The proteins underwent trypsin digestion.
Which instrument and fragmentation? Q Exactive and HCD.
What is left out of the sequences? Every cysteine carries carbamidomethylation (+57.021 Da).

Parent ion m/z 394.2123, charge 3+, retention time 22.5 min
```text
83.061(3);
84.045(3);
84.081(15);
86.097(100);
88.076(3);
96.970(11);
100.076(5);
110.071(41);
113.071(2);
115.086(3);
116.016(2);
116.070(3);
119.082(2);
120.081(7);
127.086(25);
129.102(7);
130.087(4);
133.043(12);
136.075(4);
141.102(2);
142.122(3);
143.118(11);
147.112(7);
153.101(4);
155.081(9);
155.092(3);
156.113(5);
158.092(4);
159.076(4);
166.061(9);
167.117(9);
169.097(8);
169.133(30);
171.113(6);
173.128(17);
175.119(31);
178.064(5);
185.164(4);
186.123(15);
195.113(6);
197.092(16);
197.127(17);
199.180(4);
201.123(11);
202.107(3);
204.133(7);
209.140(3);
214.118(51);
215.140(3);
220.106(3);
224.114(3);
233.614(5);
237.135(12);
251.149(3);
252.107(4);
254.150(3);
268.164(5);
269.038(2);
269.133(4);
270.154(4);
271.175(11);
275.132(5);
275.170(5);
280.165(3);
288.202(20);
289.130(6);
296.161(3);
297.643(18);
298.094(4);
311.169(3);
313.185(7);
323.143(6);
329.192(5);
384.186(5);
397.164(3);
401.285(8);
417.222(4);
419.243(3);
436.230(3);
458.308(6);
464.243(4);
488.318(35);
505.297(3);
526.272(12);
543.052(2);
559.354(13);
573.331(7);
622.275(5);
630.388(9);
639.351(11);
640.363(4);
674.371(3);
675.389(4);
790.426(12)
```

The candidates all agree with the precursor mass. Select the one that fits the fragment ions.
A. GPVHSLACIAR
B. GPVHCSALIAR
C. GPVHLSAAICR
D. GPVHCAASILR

GPVHCAASILR, option D.

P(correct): 99%
Fragment matches:
* 86.097 = imm L/I
* 110.071 = imm H
* 127.086 = a2
* 133.043 = imm C(cam)
* 155.081 = b2
* 158.092 = y1-NH3
* 175.119 = y1
* 254.150 = b3
* 271.175 = y2-NH3
* 288.202 = y2
* 397.164 = int(VHC)
* 401.285 = y3
* 464.243 = y8++
* 488.318 = y4
* 559.354 = y5
* 622.275 = b6
* 630.388 = y6
* 790.426 = y7